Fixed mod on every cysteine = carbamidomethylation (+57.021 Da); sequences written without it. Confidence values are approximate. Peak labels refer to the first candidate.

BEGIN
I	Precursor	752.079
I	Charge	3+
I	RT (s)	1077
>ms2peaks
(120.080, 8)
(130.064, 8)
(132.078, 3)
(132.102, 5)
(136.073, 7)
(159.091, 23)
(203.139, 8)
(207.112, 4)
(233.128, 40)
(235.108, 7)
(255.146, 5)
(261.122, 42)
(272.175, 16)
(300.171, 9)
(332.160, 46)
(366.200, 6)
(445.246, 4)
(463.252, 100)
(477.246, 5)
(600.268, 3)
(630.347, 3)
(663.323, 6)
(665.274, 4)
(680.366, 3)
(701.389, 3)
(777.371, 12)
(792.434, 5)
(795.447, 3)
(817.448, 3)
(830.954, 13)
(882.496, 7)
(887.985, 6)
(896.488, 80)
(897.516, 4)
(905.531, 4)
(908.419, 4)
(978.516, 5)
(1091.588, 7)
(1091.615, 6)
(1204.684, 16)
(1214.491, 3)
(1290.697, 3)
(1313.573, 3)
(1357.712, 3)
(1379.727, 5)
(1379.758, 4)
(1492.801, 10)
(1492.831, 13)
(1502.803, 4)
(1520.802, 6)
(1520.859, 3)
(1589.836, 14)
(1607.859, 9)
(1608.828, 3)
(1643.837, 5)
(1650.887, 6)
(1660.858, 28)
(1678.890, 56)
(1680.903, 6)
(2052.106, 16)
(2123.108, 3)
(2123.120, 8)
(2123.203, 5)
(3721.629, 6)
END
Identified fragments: y(1)+ = 132.102; Y immonium = 136.073; W immonium = 159.091; y(2)+ = 203.139; int. YA-CO = 207.112; int. PY-CO = 233.128; int. YA = 235.108; int. PY = 261.122; a(2)+ = 272.175; b(2)+ = 300.171; int. PYA = 332.160; y(3)+ = 366.200; y(4)-H2O+ = 445.246; y(4)+ = 463.252; b(5)+ = 600.268; b(15)-H2O++ = 830.954; b(16)-NH3++ = 887.985; b(16)++ = 896.488; b(8)+ = 978.516; b(9)+ = 1091.588; b(10)+ = 1204.684; a(13)+ = 1492.831; b(13)-H2O+ = 1502.803; b(13)+ = 1520.802; b(14)-H2O+ = 1589.836; b(14)+ = 1607.859; a(15)+ = 1650.887; b(15)-H2O+ = 1660.858; b(15)+ = 1678.890; b(18)+ = 2052.106; b(19)+ = 2123.120
Assignment: WLGNEKIHLISTQSAIPYAL (prob. 99%)
Modified residues: none; Explained intensity: 79%; From protein: Fibrinogen gamma chain (FGG, P02679); Species: Homo sapiens; Order not fixed by the main ion series: W1-L2, G3-E5, K6-H8, S11-Q13

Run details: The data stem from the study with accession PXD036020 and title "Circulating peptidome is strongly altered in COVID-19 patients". Origin (species): Homo sapiens. Conditions of this sample: material: citrate plasma; extract: peptides (anion exchange enrichment, C18 SPE); clinical group: SARS-CoV-2 negative control. Peptides analyzed as is, no protease digest. Mass spectrometer: Q Exactive Plus.